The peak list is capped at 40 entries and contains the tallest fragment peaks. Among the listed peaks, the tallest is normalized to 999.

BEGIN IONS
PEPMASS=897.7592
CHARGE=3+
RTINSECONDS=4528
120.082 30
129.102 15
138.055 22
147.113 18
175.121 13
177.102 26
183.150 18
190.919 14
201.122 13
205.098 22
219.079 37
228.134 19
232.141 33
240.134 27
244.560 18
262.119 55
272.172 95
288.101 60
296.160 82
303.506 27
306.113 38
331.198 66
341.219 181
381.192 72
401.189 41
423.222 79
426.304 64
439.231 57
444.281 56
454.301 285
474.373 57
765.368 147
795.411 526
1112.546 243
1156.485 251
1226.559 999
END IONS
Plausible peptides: {"GFGFITFADPAAAQAAC(+57.02)AEPHTIDGR": "60%", "something unlisted": "40%"}
Observed mass: 2690.256 Da
Explained peaks:
120.082: immonium F
175.121: y1
177.102: a2
205.098: b2
232.141: y2
240.134: PAA internal
262.119: b3
439.231: PAAAQ internal
795.411: y7
1226.559: y11

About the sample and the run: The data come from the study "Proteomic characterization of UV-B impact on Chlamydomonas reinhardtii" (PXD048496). Organism(s): Chlamydomonas reinhardtii. The peptides come from proteins digested with trypsin. The peptides were measured on Q Exactive HF.